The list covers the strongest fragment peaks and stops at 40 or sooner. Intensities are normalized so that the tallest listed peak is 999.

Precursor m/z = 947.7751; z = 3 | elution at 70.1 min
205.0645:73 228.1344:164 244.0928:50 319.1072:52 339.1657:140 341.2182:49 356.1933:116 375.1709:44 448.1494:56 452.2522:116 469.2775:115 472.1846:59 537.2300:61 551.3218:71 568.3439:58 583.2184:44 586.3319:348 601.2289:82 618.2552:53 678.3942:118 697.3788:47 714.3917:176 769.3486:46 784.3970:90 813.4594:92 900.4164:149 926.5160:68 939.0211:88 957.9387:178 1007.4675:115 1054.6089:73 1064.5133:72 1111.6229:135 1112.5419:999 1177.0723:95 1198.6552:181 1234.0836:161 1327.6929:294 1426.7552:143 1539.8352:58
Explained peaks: y19^2 (1112.5419), y16^2 (957.9387), b3 (228.1344), y21^2 (1234.0836), y15^2 (900.4164), y5 (678.3942), y17^2 (1007.4675), y20^2 (1177.0723), y13^2 (784.3970), b6-NH3 (601.2289), GM[Oxidation] internal (205.0645), b5-NH3 (472.1846), GM[Oxidation]NE internal (448.1494), b6 (618.2552), GM[Oxidation]N internal (319.1072), NE internal (244.0928), b4 (375.1709)
Sequences that fit:
1) GIGM[Oxidation]NEPLVDCEGYPRSDVDLYQVR | 0.90
Chemical formula: C121H189N33O42S2
Calculated monoisotopic mass: 2840.3109 Da
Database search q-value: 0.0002
Protein: 26S proteasome non-ATPase regulatory subunit 9 (PSMD9, O00233)
Observed mass: 2840.303 Da
Order not shown by the fragments: G1-G3, P7-L8, C11-E12, G13-D20, L21-R25

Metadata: The material is from Homo sapiens. Sample details: strain: HEK293; material: cell lysate; extract: GFP-Trap affinity pull-down. Protease used: trypsin. Setup: Q Exactive HF-X, HCD.